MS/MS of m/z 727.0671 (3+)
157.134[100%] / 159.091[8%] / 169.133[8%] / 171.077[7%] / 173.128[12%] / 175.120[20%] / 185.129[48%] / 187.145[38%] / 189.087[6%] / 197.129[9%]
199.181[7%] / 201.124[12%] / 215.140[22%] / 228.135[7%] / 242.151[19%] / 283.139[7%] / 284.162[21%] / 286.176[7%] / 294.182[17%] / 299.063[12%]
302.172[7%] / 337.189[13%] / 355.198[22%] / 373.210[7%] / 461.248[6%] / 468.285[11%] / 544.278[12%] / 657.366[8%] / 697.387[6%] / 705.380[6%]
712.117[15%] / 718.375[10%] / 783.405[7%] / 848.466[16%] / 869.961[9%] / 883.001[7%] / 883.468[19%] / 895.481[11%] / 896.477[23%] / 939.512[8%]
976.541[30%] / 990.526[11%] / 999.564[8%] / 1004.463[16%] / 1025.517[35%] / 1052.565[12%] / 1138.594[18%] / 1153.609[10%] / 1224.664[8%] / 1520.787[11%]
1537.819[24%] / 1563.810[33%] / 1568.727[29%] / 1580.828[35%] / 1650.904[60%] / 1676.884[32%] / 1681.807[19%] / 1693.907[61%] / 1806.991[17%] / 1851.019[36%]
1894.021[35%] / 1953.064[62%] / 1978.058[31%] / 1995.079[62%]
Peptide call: AITSILQQK[Carbamyl]NRPELSYFK - 0.60
Identified fragments: 157.134 (a2), 171.077 (int(TS-H2O)), 173.128 (int(SI-CO)), 185.129 (b2), 187.145 (int(IT-CO)), 189.087 (int(TS)), 197.129 (int(IT-H2O)), 201.124 (int(SI)), 215.140 (int(IT)), 242.151 (int(LQ)), 284.162 (int(ITS-H2O)), 286.176 (b3), 294.182 (y2), 302.172 (int(ITS)), 355.198 (b4-H2O), 373.210 (b4), 468.285 (b5-H2O), 544.278 (y4), 657.366 (y5), 718.375 (y11-NH3²⁺), 883.468 (y7), 895.481 (y14-NH3²⁺), 1153.609 (y9), 1563.810 (y12-NH3), 1580.828 (y12), 1676.884 (y13-NH3), 1693.907 (y13), 1806.991 (y14), 1894.021 (y15), 1978.058 (y16-NH3), 1995.079 (y16)

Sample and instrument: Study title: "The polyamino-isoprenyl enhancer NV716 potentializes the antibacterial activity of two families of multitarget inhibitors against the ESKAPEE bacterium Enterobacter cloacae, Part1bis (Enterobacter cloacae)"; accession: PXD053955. Sample source (organism): Enterobacter cloacae. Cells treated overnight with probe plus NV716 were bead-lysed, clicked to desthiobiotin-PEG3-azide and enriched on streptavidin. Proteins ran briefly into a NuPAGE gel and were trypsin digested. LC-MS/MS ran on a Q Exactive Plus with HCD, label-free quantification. Conditions of this sample: strain: ATCC 23355; material: cell lysate; extract: streptavidin enrichment of click-labelled proteins. Enzyme: trypsin. Acquisition instrument: Q Exactive Plus. Processing: isotope clusters collapsed and converted to charge 1; other peaks left as measured.